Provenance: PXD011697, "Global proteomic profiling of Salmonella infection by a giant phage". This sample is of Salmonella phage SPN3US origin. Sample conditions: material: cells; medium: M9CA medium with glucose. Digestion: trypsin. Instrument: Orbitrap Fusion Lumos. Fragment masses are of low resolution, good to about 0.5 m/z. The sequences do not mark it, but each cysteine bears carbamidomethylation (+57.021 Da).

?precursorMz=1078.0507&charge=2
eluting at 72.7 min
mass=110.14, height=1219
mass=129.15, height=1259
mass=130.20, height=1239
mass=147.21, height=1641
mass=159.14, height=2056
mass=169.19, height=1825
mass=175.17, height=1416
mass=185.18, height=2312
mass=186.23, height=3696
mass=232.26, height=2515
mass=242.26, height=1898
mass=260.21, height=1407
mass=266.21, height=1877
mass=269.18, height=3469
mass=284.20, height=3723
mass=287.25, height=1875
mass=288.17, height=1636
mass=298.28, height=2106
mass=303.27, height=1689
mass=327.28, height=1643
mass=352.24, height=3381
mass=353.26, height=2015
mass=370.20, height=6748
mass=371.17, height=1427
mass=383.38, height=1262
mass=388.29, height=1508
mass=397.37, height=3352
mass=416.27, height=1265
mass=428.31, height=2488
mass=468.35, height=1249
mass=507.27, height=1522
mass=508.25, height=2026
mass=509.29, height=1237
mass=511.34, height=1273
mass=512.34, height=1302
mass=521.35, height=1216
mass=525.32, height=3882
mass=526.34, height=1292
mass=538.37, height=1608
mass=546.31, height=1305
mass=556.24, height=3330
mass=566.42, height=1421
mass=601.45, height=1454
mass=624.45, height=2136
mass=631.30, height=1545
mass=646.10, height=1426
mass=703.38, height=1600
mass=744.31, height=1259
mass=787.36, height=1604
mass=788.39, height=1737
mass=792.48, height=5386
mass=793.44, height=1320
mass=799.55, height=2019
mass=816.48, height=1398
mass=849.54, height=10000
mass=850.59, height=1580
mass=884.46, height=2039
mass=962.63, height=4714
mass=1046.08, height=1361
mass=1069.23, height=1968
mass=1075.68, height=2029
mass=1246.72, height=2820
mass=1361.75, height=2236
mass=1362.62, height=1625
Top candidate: NATTWGYN[Deamidated]GNLLGPAVQLHK
Confidence: strong
Mods: deamidation on N8
Monoisotopic mass: 2154.0858 Da
Explained intensity: 61%
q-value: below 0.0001
Observed mass: 2154.087 Da
Residues the ladder does not order: N1-A2, W5-G6, G9-N10, P14-A15
Ion assignments: {"147.21": "y1 +K", "284.20": "y2 +H", "397.37": "y3 +L", "525.32": "y4 +Q", "624.45": "y5 +V", "792.48": "y7 +PA", "849.54": "y8 +G", "962.63": "y9 +L", "1075.68": "y10 +L", "538.37": "y10++", "1246.72": "y12 +GN", "1361.75": "y13 +N[Deamidated]", "884.46": "y16++ +WGY", "186.23": "b2 +NA", "287.25": "b3 +T", "388.29": "b4 +T", "631.30": "b6 +WG", "129.15": "y1-H2O", "266.21": "y2-H2O", "507.27": "y4-H2O", "269.18": "b3-H2O", "370.20": "b4-H2O", "556.24": "b5-H2O", "546.31": "a5", "1069.23": "precursor-H2O++", "110.14": "imm(H)", "159.14": "imm(W)", "526.34": "y4 13C", "793.44": "y7 13C", "850.59": "y8 13C", "1362.62": "y13 13C"}